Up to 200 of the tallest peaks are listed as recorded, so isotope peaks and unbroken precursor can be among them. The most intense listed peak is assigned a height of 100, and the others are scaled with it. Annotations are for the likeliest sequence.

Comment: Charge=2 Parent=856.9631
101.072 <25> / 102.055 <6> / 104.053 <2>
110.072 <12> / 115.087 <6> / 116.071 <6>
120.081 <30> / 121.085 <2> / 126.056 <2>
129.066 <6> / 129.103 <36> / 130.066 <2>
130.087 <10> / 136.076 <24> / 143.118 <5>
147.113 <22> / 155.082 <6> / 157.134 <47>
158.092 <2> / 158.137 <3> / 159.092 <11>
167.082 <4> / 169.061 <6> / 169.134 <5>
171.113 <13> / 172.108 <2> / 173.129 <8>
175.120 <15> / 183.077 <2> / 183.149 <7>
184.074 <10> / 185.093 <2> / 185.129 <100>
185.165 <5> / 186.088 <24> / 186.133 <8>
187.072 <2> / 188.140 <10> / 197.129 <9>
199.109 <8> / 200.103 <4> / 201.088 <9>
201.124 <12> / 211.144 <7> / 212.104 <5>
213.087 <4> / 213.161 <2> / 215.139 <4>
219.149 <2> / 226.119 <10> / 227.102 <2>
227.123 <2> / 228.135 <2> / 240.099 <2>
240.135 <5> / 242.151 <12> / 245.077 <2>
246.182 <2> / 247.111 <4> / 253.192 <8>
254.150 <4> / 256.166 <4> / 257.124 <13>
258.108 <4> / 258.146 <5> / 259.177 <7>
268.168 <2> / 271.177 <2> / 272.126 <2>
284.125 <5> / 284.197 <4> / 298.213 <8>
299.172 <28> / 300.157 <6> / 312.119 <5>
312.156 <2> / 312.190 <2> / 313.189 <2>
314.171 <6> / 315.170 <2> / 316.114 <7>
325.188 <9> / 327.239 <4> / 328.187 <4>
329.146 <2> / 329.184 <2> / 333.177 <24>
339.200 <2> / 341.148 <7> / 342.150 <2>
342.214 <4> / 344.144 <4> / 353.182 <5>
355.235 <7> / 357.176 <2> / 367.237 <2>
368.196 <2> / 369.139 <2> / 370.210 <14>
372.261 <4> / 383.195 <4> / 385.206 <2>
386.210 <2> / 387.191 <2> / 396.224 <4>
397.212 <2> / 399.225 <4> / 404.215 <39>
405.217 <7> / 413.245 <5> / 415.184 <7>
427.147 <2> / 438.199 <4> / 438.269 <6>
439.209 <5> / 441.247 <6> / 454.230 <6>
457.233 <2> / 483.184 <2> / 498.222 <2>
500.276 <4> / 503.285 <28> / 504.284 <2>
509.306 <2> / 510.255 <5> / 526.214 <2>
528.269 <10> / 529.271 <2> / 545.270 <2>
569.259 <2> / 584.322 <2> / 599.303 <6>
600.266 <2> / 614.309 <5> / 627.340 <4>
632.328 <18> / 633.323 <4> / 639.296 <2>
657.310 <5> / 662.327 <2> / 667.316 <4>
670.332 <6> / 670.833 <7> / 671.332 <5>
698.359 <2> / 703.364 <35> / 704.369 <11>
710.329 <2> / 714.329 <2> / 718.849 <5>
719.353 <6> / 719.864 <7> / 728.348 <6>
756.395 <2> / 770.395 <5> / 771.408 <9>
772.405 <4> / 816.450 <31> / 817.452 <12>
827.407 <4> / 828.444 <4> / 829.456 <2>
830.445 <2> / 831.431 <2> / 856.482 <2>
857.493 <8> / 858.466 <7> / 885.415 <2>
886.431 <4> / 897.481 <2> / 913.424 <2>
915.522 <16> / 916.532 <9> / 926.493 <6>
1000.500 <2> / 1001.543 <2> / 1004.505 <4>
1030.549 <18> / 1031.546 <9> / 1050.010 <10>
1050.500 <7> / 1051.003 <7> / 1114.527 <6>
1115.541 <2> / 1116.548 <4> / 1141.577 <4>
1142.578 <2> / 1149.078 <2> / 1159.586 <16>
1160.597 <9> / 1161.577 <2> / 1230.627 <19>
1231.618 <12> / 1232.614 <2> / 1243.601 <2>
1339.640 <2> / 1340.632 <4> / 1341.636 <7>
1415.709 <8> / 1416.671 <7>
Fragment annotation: 147.11 y1 | 333.18 y3 | 404.22 y4 | 503.29 y5 | 632.33 y6 | 703.36 y7 | 816.45 y8 | 915.52 y9 | 1030.55 y10 | 1159.59 y11 | 1230.63 y12 | 1415.71 y14 | 185.13 b2 | 298.21 b3 | 355.24 b4 | 897.48 b9 | 129.10 y1-18 | 130.09 y1-17 | 258.15 y2-18 | 315.17 y3-18 | 386.21 y4-18 | 387.19 y4-17 | 614.31 y6-18 | 1141.58 y11-18 | 670.83 y13-18^2 | 157.13 a2 | 327.24 a4 | 129.07 AG internal | 143.12 LG-28 internal | 158.09 GQ-28 internal | 169.06 GE-18 internal | 171.11 LG internal | 172.11 QA-28 internal | 183.08 AE-18 internal | 185.17 VL-28 internal | 186.09 GQ internal | 187.07 GE internal | 200.10 QA internal | 201.09 AE internal | 213.16 VL internal | 228.14 VAG internal | 240.10 AGE-18 internal | 242.15 ALG internal | 245.08 ED internal | 257.12 GQA internal | 258.11 AGE internal | 284.20 VLA internal | 299.17 LGQ internal | 300.16 AEV internal | 314.17 LAE internal | 316.11 AED internal | 328.19 DVL internal | 329.15 QAE internal | 344.14 EDV internal | 357.18 EVAG internal | 370.21 ALGQ internal | 399.23 DVLA internal | 415.18 AEDV internal | 457.23 EDVL internal | 101.07 imm Q | 102.06 imm E | 158.14 a2 iso1 | 186.13 b2 iso1 | 405.22 y4 iso1 | 504.28 y5 iso1 | 671.33 y13-18^2 iso1 | 704.37 y7 iso1 | 817.45 y8 iso1 | 916.53 y9 iso1 | 1031.55 y10 iso1 | 1142.58 y11-18 iso1 | 1160.60 y11 iso1
Peptide call: IALGQAEDVLAEVAGEK, probability 90%
Modified residues: none
Theoretical neutral mass: 1711.8992 Da
Mass error: +7.2 ppm
Explained intensity: 57%
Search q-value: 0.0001
From protein: Coatomer subunit epsilon (NCU01002, Q1K8E3)
Position in protein: 51-67
Order not shown by the fragments: I1-A2, G15-E16

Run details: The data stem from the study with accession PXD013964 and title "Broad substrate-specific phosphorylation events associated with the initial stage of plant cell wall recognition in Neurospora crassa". Origin (species): Neurospora crassa. Sample details: strain: FGSC 2489; genotype: wild type; medium: Vogel's salts, pre-grown on 2% sucrose; treatment: cellobiose; dose: 0.5%; time: 2 minute. Proteins were subjected to digestion with trypsin. Spectra from Q Exactive.